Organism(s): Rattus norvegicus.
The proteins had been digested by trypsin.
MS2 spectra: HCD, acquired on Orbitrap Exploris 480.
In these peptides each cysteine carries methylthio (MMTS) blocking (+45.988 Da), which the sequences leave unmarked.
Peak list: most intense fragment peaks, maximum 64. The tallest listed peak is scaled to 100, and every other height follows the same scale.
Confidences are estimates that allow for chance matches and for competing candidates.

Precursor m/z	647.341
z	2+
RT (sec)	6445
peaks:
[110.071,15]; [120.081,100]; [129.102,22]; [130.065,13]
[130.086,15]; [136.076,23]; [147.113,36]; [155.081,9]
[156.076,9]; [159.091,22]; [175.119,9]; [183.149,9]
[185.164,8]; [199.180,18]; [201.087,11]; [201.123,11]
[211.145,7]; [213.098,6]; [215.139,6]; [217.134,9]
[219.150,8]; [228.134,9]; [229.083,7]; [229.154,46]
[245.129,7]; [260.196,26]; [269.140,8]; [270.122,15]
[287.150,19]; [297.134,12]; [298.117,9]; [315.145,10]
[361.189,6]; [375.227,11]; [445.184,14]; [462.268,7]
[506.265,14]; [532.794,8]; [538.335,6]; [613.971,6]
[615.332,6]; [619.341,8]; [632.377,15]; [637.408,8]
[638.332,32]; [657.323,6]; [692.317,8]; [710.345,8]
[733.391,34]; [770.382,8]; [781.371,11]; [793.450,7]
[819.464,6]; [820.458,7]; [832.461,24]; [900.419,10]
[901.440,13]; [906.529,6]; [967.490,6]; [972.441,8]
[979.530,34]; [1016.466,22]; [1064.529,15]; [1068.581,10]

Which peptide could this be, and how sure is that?
1. QWFVNIMDIK: 0.99

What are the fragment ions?
147.113 (y1) | 260.196 (y2) | 375.227 (y3) | 506.265 (y4) | 733.391 (y6) | 832.461 (y7) | 979.530 (y8) | 315.145 (b2) | 129.102 (y1-18) | 130.086 (y1-17) | 297.134 (b2-18) | 298.117 (b2-17) | 445.184 (b3-17) | 901.440 (b7-18) | 1016.466 (b8-18) | 287.150 (a2) | 638.332 (precursor-18^2) | 228.134 (NI internal) | 361.189 (FVN internal) | 120.081 (imm(F)) | 159.091 (imm(W))

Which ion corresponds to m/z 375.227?
m/z 375.227: y3, the last 3 residues (DIK), charge 1+.

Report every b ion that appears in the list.
b2.

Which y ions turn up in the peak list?
y1, y2, y3, y4, y6, y7 and y8.

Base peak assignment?
m/z 120.081 is imm(F): the immonium ion of phenylalanine.